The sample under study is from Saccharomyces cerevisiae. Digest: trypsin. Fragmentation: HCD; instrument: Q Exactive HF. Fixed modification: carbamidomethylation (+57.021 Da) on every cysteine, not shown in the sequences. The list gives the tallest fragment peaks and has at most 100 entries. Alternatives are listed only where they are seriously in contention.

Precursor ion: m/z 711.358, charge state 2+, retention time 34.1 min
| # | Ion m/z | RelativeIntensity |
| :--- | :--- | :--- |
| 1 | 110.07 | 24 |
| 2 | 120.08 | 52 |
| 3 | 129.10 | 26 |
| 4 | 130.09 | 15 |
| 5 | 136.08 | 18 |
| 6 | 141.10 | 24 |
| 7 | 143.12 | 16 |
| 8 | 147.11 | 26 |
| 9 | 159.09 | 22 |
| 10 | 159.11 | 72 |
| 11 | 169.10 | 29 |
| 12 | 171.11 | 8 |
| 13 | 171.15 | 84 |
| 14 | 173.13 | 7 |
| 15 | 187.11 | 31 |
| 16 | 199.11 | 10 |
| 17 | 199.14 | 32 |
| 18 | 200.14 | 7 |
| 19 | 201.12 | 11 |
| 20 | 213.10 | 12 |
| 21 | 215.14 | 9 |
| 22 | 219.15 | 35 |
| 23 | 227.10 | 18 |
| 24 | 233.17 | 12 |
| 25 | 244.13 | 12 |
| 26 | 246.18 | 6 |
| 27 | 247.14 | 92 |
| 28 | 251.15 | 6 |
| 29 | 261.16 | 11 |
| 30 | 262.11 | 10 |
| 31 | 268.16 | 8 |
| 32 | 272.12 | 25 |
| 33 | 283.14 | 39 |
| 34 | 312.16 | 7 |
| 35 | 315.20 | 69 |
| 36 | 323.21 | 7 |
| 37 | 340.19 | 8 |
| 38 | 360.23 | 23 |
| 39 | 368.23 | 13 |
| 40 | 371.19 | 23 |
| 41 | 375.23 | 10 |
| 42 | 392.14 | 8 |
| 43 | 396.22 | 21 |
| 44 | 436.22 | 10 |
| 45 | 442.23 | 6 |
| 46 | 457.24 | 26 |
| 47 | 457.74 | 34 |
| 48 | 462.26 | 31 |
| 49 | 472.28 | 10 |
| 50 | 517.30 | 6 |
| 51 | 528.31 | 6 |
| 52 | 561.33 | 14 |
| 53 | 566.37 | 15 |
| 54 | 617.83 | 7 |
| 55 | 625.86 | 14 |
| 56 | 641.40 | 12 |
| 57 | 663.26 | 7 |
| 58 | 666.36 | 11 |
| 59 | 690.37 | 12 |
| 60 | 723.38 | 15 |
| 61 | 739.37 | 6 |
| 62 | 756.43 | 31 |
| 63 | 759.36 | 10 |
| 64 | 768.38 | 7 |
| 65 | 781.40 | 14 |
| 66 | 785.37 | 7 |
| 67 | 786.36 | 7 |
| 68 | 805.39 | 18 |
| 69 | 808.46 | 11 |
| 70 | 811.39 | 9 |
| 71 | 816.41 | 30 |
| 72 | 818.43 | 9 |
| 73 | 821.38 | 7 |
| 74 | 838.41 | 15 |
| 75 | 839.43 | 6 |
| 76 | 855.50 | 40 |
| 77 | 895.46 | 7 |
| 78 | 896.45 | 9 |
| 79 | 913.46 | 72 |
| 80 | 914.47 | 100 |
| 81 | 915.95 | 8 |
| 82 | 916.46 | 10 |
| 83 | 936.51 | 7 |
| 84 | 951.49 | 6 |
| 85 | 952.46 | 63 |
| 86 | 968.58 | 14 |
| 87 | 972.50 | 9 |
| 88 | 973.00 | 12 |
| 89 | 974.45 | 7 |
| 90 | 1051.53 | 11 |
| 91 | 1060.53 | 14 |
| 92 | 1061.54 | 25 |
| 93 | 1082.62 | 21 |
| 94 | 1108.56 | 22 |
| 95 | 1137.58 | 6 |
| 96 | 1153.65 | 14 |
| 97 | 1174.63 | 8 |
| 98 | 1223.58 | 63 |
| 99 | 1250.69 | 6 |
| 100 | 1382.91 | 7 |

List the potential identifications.
VVDGVFDEVSLDK
Posterior probability: 0.99

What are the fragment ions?
147.11 (y1), 375.23 (y3), 462.26 (y4), 561.33 (y5), 690.37 (y6), 805.39 (y7), 952.46 (y8), 1051.53 (y9), 1108.56 (y10), 1223.58 (y11), 199.14 (b2), 371.19 (b4), 129.10 (y1-H2O), 130.09 (y1-NH3), 244.13 (y2-H2O), 171.15 (a2), 272.12 (internal VDG), 392.14 (internal FDE), 120.08 (immonium F)

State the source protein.
Peroxiredoxin TSA1 (TSA1, P34760), residues 17 to 29.

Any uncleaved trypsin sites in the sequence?
Count: 0.

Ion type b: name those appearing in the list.
b2 and b4.

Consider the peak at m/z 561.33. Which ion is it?
The signal at m/z 561.33 corresponds to y5, namely the last 5 residues (VSLDK), charge 1+.